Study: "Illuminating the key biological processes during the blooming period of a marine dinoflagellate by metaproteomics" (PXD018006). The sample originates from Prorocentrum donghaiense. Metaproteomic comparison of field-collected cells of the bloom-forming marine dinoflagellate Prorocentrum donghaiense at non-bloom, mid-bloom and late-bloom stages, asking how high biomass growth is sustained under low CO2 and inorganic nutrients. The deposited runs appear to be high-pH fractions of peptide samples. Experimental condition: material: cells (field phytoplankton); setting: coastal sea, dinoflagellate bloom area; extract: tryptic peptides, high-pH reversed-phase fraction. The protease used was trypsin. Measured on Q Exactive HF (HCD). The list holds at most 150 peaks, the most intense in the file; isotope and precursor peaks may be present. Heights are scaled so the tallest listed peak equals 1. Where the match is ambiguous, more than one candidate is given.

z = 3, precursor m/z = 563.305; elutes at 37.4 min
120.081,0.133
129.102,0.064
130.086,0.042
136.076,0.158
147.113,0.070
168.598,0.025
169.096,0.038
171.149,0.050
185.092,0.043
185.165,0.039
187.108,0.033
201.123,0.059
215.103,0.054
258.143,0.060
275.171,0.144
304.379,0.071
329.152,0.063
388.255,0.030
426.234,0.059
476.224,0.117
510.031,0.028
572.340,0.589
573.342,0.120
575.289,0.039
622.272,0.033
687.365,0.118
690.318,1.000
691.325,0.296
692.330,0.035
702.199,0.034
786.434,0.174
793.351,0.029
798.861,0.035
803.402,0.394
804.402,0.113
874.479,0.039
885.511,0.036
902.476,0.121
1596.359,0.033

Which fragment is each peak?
[(147.113, "y_1 +K"), (275.171, "y_2 +Q"), (388.255, "y_3 +I"), (572.340, "y_5 +PS"), (687.365, "y_6 +D"), (786.434, "y_7 +V"), (885.511, "y_8 +V"), (329.152, "b_3 +RGD"), (476.224, "b_4 +F"), (575.289, "b_5 +V"), (690.318, "b_6 +D"), (803.402, "b_7 +I"), (902.476, "b_8 +V"), (129.102, "y_1-H2O"), (130.086, "y_1-NH3"), (258.143, "y_2-NH3"), (874.479, "a_8"), (185.092, "internal-PS"), (187.108, "internal-VD-CO"), (201.123, "internal-SI"), (215.103, "internal-VD"), (426.234, "internal-PSIQ"), (120.081, "imm F"), (573.342, "y_5 13C"), (691.325, "b_6 13C"), (692.330, "b_6 13C2"), (804.402, "b_7 13C")]

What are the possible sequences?
RGDFVDIVVDPSIQK (99%)

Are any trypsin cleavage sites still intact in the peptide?
Missed cleavage count: 1; located after R1.

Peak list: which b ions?
b3, b4, b5, b6, b7 and b8.

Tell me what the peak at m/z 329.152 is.
For m/z 329.152, the assignment is b_3: the first 3 residues (RGD), charge 1+.